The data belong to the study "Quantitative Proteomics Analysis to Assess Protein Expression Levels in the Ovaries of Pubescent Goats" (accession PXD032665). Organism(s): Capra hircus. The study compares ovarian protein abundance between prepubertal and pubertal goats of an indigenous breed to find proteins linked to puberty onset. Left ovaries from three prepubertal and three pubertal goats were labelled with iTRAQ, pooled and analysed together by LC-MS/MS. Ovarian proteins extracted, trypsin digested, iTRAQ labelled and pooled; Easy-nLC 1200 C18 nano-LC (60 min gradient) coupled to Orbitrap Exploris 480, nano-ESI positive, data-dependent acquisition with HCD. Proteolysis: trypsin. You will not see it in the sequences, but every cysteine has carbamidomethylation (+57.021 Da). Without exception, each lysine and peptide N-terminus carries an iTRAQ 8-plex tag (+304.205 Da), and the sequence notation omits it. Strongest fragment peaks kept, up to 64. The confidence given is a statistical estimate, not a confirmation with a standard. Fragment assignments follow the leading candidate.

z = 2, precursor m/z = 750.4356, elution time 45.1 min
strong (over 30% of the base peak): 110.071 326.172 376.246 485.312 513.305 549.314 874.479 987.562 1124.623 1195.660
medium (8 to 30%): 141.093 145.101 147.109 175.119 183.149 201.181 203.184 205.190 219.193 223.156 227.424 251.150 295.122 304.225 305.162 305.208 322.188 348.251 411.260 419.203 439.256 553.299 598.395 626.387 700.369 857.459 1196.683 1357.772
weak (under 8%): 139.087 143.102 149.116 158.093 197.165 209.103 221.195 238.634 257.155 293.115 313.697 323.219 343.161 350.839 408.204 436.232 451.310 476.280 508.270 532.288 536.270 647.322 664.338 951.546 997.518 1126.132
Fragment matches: 175.119 -> y1, 322.188 -> y2, 436.232 -> y3, 549.314 -> y4, 664.338 -> y5, 874.479 -> y7, 987.562 -> y8, 1124.623 -> y9, 376.246 -> b1, 513.305 -> b2, 626.387 -> b3, 951.546 -> b6, 476.280 -> b6++, 158.093 -> y1-NH3, 305.162 -> y2-NH3, 419.203 -> y3-NH3, 532.288 -> y4-NH3, 647.322 -> y5-NH3, 857.459 -> y7-NH3, 348.251 -> a1, 485.312 -> a2, 598.395 -> a3, 223.156 -> HL-CO internal, 251.150 -> HL internal, 326.172 -> PLD internal, 343.161 -> DIN internal, 439.256 -> LPLD internal, 553.299 -> PLDIN internal, 700.369 -> PLDINF internal, 110.071 -> immonium H
Peptide candidates:
1. AHLPLDINFR [confident]
Chemical formula: C62[13C]7H110N19[15N]O17 | Monoisotopic mass: 1498.8563 Da | Intensity explained: 68% | Protein: Laminin subunit alpha-4 (LAMA4, A0A452FAG1) | Protein's organism: Capra hircus | Precursor neutral mass: 1498.857 Da | Residues whose order the peaks leave open: P4-L5